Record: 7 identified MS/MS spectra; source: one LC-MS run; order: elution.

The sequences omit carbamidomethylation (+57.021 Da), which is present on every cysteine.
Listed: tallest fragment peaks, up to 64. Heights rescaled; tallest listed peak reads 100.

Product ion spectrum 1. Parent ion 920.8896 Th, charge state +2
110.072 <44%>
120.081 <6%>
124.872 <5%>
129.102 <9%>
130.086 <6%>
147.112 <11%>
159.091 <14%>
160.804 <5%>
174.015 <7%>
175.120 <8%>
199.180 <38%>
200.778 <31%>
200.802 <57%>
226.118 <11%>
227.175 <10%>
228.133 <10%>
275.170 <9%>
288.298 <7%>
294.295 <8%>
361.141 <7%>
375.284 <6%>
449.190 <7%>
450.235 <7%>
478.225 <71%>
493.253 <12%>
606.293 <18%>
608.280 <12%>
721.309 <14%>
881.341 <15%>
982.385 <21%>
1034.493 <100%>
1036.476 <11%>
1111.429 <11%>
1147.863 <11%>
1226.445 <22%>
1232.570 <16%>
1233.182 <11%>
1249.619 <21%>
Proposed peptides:
  ILSDWDETCDGCIEK 0.99
Calculated mass: 1839.7655 Da; Source protein: Mesencephalic astrocyte-derived neurotrophic factor homolog (552645, A0A7M7RB56); Order not fixed by the main ion series: S3-W5, G11-E14
Peak annotations:
110.072 <44%> = ?
120.081 <6%> = ?
124.872 <5%> = ?
129.102 <9%> = y1-H2O+
130.086 <6%> = y1-NH3+
147.112 <11%> = y1+
159.091 <14%> = Imm-W
160.804 <5%> = ?
174.015 <7%> = ?
175.120 <8%> = ?
199.180 <38%> = a2+
200.778 <31%> = ?
200.802 <57%> = ?
226.118 <11%> = ?
227.175 <10%> = b2+
228.133 <10%> = ?
275.170 <9%> = ?
288.298 <7%> = ?
294.295 <8%> = ?
361.141 <7%> = ?
375.284 <6%> = ?
449.190 <7%> = ?
450.235 <7%> = ?
478.225 <71%> = ?
493.253 <12%> = ?
606.293 <18%> = y5+
608.280 <12%> = ?
721.309 <14%> = y6+
881.341 <15%> = y7+
982.385 <21%> = y8+
1034.493 <100%> = ?
1036.476 <11%> = ?
1111.429 <11%> = y9+
1147.863 <11%> = ?
1226.445 <22%> = y10+
1232.570 <16%> = ?
1233.182 <11%> = ?
1249.619 <21%> = ?

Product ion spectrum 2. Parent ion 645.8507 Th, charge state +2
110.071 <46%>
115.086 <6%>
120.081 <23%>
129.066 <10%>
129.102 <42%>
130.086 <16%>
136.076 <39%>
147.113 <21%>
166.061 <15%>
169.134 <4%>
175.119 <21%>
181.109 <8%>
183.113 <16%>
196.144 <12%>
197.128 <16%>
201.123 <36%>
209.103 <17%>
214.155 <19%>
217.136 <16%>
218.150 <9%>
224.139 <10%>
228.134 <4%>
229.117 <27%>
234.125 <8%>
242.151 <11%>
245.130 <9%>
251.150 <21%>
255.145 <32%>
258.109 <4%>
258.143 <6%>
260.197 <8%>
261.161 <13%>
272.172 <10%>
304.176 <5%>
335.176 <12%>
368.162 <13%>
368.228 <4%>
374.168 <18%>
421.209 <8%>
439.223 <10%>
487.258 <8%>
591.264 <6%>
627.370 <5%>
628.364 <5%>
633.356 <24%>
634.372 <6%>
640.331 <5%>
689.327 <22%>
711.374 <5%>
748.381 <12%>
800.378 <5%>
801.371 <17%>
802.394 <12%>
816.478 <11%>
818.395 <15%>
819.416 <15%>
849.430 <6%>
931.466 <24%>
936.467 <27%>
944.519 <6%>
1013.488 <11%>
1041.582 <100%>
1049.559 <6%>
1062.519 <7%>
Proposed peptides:
  QLISSEPFEIK 0.99
Calculated mass: 1289.6867 Da; Source protein: Uncharacterized protein LOC408695 (LOC408695, A0A7M7R306); Order not fixed by the main ion series: Q1-L2, S5-E6, P7-E9
Peak annotations:
110.071 <46%> = ?
115.086 <6%> = ?
120.081 <23%> = Imm-F
129.066 <10%> = ?
129.102 <42%> = y1-H2O+
130.086 <16%> = y1-NH3+
136.076 <39%> = ?
147.113 <21%> = y1+
166.061 <15%> = ?
169.134 <4%> = ?
175.119 <21%> = ?
181.109 <8%> = ?
183.113 <16%> = ?
196.144 <12%> = ?
197.128 <16%> = ?
201.123 <36%> = ?
209.103 <17%> = ?
214.155 <19%> = a2+
217.136 <16%> = ?
218.150 <9%> = ?
224.139 <10%> = b2-H2O+
228.134 <4%> = ?
229.117 <27%> = ?
234.125 <8%> = ?
242.151 <11%> = b2+
245.130 <9%> = ?
251.150 <21%> = ?
255.145 <32%> = ?
258.109 <4%> = ?
258.143 <6%> = ?
260.197 <8%> = y2+
261.161 <13%> = ?
272.172 <10%> = ?
304.176 <5%> = ?
335.176 <12%> = ?
368.162 <13%> = ?
368.228 <4%> = ?
374.168 <18%> = ?
421.209 <8%> = ?
439.223 <10%> = ?
487.258 <8%> = ?
591.264 <6%> = ?
627.370 <5%> = ?
628.364 <5%> = ?
633.356 <24%> = y5+
634.372 <6%> = ?
640.331 <5%> = b6-H2O+
689.327 <22%> = ?
711.374 <5%> = ?
748.381 <12%> = ?
800.378 <5%> = ?
801.371 <17%> = ?
802.394 <12%> = ?
816.478 <11%> = ?
818.395 <15%> = ?
819.416 <15%> = ?
849.430 <6%> = y7+
931.466 <24%> = ?
936.467 <27%> = y8+
944.519 <6%> = ?
1013.488 <11%> = b9-H2O+
1041.582 <100%> = ?
1049.559 <6%> = y9+
1062.519 <7%> = ?

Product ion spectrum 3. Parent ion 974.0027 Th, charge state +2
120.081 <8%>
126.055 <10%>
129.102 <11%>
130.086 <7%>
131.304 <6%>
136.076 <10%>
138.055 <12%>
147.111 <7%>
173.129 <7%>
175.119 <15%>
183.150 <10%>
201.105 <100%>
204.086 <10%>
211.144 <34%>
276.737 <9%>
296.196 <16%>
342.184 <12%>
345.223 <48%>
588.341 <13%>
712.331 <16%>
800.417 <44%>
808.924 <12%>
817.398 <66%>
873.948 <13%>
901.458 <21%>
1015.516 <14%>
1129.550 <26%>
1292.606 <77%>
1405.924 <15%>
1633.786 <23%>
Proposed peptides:
  LSLPLMYNNTPDKDGLR 0.99
Calculated mass: 1945.9931 Da; Source protein: 3-hydroxyacyl-CoA dehydrogenase type-2 (725274, A0A7M7G1R7); Order not fixed by the main ion series: L1-S2, P4-L5, P11-D12, K13-D14, G15-L16
Peak annotations:
120.081 <8%> = ?
126.055 <10%> = ?
129.102 <11%> = ?
130.086 <7%> = ?
131.304 <6%> = ?
136.076 <10%> = Imm-Y
138.055 <12%> = ?
147.111 <7%> = ?
173.129 <7%> = a2+
175.119 <15%> = y1+
183.150 <10%> = internal LP-CO
201.105 <100%> = ?
204.086 <10%> = ?
211.144 <34%> = internal LP
276.737 <9%> = ?
296.196 <16%> = b3-H2O+
342.184 <12%> = internal PLM
345.223 <48%> = y3+
588.341 <13%> = y5+
712.331 <16%> = y12++
800.417 <44%> = y7+
808.924 <12%> = ?
817.398 <66%> = y14++
873.948 <13%> = y15++
901.458 <21%> = y8+
1015.516 <14%> = y9+
1129.550 <26%> = y10+
1292.606 <77%> = y11+
1405.924 <15%> = ?
1633.786 <23%> = y14+

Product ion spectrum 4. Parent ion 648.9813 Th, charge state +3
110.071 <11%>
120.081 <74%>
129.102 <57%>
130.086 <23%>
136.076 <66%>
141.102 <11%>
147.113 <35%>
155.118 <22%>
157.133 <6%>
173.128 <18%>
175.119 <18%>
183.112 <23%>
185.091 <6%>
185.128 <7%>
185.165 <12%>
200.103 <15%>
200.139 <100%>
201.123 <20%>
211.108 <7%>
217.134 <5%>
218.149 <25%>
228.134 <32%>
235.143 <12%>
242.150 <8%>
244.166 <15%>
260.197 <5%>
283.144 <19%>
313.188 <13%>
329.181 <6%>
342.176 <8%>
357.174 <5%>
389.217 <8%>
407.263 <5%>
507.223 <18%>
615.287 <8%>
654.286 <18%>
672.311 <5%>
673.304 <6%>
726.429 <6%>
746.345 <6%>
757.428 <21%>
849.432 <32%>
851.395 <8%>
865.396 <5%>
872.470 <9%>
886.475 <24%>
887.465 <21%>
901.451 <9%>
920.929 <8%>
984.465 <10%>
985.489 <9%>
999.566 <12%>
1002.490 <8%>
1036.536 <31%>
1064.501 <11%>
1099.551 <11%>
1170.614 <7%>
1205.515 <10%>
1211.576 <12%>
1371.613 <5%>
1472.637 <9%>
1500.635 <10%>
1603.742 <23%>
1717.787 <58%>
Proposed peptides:
  NLNLERPSFGYFCEAK 0.90
Calculated mass: 1943.9200 Da; Source protein: NADH dehydrogenase [ubiquinone] 1 alpha subcomplex subunit 8 (409473, A0A7M7R772); Order not fixed by the main ion series: N1-L2, L4-R6, P7-Y11, C13-E14
Peak annotations:
110.071 <11%> = ?
120.081 <74%> = Imm-F
129.102 <57%> = y1-H2O+
130.086 <23%> = y1-NH3+
136.076 <66%> = Imm-Y
141.102 <11%> = ?
147.113 <35%> = y1+
155.118 <22%> = ?
157.133 <6%> = ?
173.128 <18%> = ?
175.119 <18%> = ?
183.112 <23%> = ?
185.091 <6%> = internal PS
185.128 <7%> = ?
185.165 <12%> = ?
200.103 <15%> = ?
200.139 <100%> = a2+
201.123 <20%> = y2-NH3+
211.108 <7%> = b2-NH3+
217.134 <5%> = ?
218.149 <25%> = y2+
228.134 <32%> = b2+
235.143 <12%> = ?
242.150 <8%> = ?
244.166 <15%> = ?
260.197 <5%> = ?
283.144 <19%> = ?
313.188 <13%> = ?
329.181 <6%> = y3-H2O+
342.176 <8%> = b3+
357.174 <5%> = internal NLE
389.217 <8%> = ?
407.263 <5%> = ?
507.223 <18%> = y4+
615.287 <8%> = ?
654.286 <18%> = y5+
672.311 <5%> = y11-H2O++
673.304 <6%> = ?
726.429 <6%> = ?
746.345 <6%> = ?
757.428 <21%> = ?
849.432 <32%> = ?
851.395 <8%> = ?
865.396 <5%> = ?
872.470 <9%> = ?
886.475 <24%> = ?
887.465 <21%> = ?
901.451 <9%> = ?
920.929 <8%> = ?
984.465 <10%> = ?
985.489 <9%> = ?
999.566 <12%> = ?
1002.490 <8%> = ?
1036.536 <31%> = ?
1064.501 <11%> = ?
1099.551 <11%> = ?
1170.614 <7%> = ?
1205.515 <10%> = y10+
1211.576 <12%> = ?
1371.613 <5%> = ?
1472.637 <9%> = y12-H2O+
1500.635 <10%> = ?
1603.742 <23%> = y13+
1717.787 <58%> = y14+

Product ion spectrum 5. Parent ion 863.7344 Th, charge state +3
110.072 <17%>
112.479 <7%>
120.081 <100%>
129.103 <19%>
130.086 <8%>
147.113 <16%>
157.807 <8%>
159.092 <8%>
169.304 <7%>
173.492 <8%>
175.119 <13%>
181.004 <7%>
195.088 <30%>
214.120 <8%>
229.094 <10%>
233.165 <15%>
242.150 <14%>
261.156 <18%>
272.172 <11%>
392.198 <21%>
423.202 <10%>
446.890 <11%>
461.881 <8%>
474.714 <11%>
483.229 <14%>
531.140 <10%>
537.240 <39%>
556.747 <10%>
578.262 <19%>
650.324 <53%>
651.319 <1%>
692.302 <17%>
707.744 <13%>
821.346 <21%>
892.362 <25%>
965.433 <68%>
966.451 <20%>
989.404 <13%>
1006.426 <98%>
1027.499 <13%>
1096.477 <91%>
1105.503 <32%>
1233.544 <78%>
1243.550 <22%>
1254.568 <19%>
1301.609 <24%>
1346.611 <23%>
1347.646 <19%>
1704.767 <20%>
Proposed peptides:
  GHLDNISNNMFIGAVNAENGEMNK 0.99
Calculated mass: 2588.1748 Da; Source protein: Aconitate hydratase, mitochondrial (408446, A0A7M7R2P2); Order not fixed by the main ion series: G1-H2, L3-D4, S7-N9, G13-A14, N16-A17, G20-E21
Peak annotations:
110.072 <17%> = Imm-H
112.479 <7%> = ?
120.081 <100%> = Imm-F
129.103 <19%> = y1-H2O+
130.086 <8%> = y1-NH3+
147.113 <16%> = y1+
157.807 <8%> = ?
159.092 <8%> = ?
169.304 <7%> = ?
173.492 <8%> = ?
175.119 <13%> = ?
181.004 <7%> = ?
195.088 <30%> = b2+
214.120 <8%> = internal VN
229.094 <10%> = internal NN
233.165 <15%> = ?
242.150 <14%> = internal IGA
261.156 <18%> = y2+
272.172 <11%> = ?
392.198 <21%> = y3+
423.202 <10%> = b4+
446.890 <11%> = ?
461.881 <8%> = ?
474.714 <11%> = b9-NH3++
483.229 <14%> = b9++
531.140 <10%> = ?
537.240 <39%> = b5+
556.747 <10%> = ?
578.262 <19%> = y5+
650.324 <53%> = b6+
651.319 <1%> = ?
692.302 <17%> = y6+
707.744 <13%> = ?
821.346 <21%> = y7+
892.362 <25%> = ?
965.433 <68%> = b9+
966.451 <20%> = ?
989.404 <13%> = y9-NH3+
1006.426 <98%> = y9+
1027.499 <13%> = ?
1096.477 <91%> = b10+
1105.503 <32%> = y10+
1233.544 <78%> = y12+
1243.550 <22%> = b11+
1254.568 <19%> = ?
1301.609 <24%> = ?
1346.611 <23%> = y13+
1347.646 <19%> = ?
1704.767 <20%> = ?

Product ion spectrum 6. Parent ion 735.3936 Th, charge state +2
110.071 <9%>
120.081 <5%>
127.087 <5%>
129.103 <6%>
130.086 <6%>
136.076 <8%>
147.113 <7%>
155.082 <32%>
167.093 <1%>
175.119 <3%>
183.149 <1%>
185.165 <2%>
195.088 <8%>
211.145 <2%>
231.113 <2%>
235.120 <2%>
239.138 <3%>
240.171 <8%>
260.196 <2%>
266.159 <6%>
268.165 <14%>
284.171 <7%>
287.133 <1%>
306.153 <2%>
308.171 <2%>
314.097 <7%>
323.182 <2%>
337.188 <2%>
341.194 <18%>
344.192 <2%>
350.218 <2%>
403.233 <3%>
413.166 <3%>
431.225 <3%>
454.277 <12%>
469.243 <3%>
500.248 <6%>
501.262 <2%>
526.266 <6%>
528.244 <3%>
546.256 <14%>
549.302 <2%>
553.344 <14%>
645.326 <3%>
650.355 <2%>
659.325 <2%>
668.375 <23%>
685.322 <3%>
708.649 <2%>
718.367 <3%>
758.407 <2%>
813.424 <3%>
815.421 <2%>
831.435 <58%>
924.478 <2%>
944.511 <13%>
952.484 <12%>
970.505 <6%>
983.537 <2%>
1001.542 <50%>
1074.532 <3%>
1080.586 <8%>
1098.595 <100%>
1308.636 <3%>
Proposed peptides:
  [Gln->pyro-Glu]-QFLPGLYDVIGHK 0.99
Calculated mass: 1468.7715 Da; Source protein: Probable cytochrome P450 6a14 (LOC551028, A0A7M6UQB3); Order not fixed by the main ion series: Q1-L3
Peak annotations:
110.071 <9%> = Imm-H
120.081 <5%> = Imm-F
127.087 <5%> = internal PG-CO
129.103 <6%> = y1-H2O+
130.086 <6%> = y1-NH3+
136.076 <8%> = Imm-Y
147.113 <7%> = y1+
155.082 <32%> = internal PG
167.093 <1%> = internal GH-CO
175.119 <3%> = ?
183.149 <1%> = internal LP-CO
185.165 <2%> = ?
195.088 <8%> = internal GH
211.145 <2%> = internal LP
231.113 <2%> = a2+
235.120 <2%> = ?
239.138 <3%> = ?
240.171 <8%> = ?
260.196 <2%> = ?
266.159 <6%> = y2-H2O+
268.165 <14%> = internal LPG
284.171 <7%> = y2+
287.133 <1%> = ?
306.153 <2%> = ?
308.171 <2%> = internal IGH
314.097 <7%> = ?
323.182 <2%> = y3-H2O+
337.188 <2%> = ?
341.194 <18%> = y3+
344.192 <2%> = a3+
350.218 <2%> = ?
403.233 <3%> = ?
413.166 <3%> = ?
431.225 <3%> = internal PGLY
454.277 <12%> = y4+
469.243 <3%> = b4+
500.248 <6%> = ?
501.262 <2%> = ?
526.266 <6%> = b5+
528.244 <3%> = ?
546.256 <14%> = internal PGLYD
549.302 <2%> = ?
553.344 <14%> = y5+
645.326 <3%> = internal PGLYDV
650.355 <2%> = y6-H2O+
659.325 <2%> = ?
668.375 <23%> = y6+
685.322 <3%> = ?
708.649 <2%> = ?
718.367 <3%> = ?
758.407 <2%> = ?
813.424 <3%> = y7-H2O+
815.421 <2%> = ?
831.435 <58%> = y7+
924.478 <2%> = ?
944.511 <13%> = y8+
952.484 <12%> = ?
970.505 <6%> = ?
983.537 <2%> = y9-H2O+
1001.542 <50%> = y9+
1074.532 <3%> = ?
1080.586 <8%> = y10-H2O+
1098.595 <100%> = y10+
1308.636 <3%> = ?

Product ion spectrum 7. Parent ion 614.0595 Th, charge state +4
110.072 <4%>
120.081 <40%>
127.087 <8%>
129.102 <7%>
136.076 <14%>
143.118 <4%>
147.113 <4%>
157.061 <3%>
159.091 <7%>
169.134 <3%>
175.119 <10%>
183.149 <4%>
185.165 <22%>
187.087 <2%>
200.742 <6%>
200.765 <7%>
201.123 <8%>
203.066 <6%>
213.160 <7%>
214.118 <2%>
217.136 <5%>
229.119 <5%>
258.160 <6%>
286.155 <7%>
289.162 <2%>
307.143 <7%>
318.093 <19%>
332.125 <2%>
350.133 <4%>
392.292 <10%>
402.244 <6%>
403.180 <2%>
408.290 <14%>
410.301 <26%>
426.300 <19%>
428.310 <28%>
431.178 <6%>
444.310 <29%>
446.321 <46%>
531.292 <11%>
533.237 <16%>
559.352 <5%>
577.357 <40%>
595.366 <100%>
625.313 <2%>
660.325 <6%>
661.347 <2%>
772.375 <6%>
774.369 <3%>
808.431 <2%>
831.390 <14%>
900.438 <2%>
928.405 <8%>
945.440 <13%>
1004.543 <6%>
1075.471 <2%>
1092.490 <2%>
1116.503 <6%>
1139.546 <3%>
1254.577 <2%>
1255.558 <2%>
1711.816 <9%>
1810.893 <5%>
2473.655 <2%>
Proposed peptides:
  LVSDDLVVNMIDHNLNKPECK 0.90
Calculated mass: 2452.2090 Da; Source protein: Adenylate kinase (551523, A0A7M7RAT2); Order not fixed by the main ion series: L1-V2, S3-L6, V8-I11, H13-K17, P18-E19
Peak annotations:
110.072 <4%> = Imm-H
120.081 <40%> = ?
127.087 <8%> = ?
129.102 <7%> = y1-H2O+
136.076 <14%> = ?
143.118 <4%> = ?
147.113 <4%> = y1+
157.061 <3%> = ?
159.091 <7%> = ?
169.134 <3%> = ?
175.119 <10%> = ?
183.149 <4%> = ?
185.165 <22%> = a2+
187.087 <2%> = ?
200.742 <6%> = ?
200.765 <7%> = ?
201.123 <8%> = ?
203.066 <6%> = ?
213.160 <7%> = b2+
214.118 <2%> = ?
217.136 <5%> = ?
229.119 <5%> = ?
258.160 <6%> = ?
286.155 <7%> = ?
289.162 <2%> = ?
307.143 <7%> = y2+
318.093 <19%> = ?
332.125 <2%> = ?
350.133 <4%> = ?
392.292 <10%> = ?
402.244 <6%> = ?
403.180 <2%> = ?
408.290 <14%> = ?
410.301 <26%> = ?
426.300 <19%> = ?
428.310 <28%> = ?
431.178 <6%> = ?
444.310 <29%> = ?
446.321 <46%> = ?
531.292 <11%> = ?
533.237 <16%> = y4+
559.352 <5%> = ?
577.357 <40%> = ?
595.366 <100%> = ?
625.313 <2%> = b6-H2O+
660.325 <6%> = ?
661.347 <2%> = ?
772.375 <6%> = ?
774.369 <3%> = b14-H2O++
808.431 <2%> = ?
831.390 <14%> = ?
900.438 <2%> = ?
928.405 <8%> = ?
945.440 <13%> = ?
1004.543 <6%> = ?
1075.471 <2%> = ?
1092.490 <2%> = ?
1116.503 <6%> = ?
1139.546 <3%> = y9+
1254.577 <2%> = y10+
1255.558 <2%> = ?
1711.816 <9%> = y14+
1810.893 <5%> = y15+
2473.655 <2%> = ?
Likely interfering peptide: VWFSDLFNGNEELNR, charge 3, m/z 613.96; its peaks: 175.119 is y1+ | 286.155 is b2+ | 289.162 is y2+ | 402.244 is y3+ | 660.325 is y5+ | 831.390 is y7+ | 945.440 is y8+

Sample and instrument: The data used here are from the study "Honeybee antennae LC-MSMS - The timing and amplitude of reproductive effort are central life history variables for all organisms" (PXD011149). Taxonomy: Apis mellifera. The study asks why honey bees selected for royal jelly production raise far more queens, focusing on sensory differences in nurse bees. Antennal proteomes of nurse bees from unselected Italian bees and royal jelly bees (3 colonies each) were compared by label-free quantification. The protein sample was treated with trypsin for digestion. What were the spectra measured on? Q Exactive.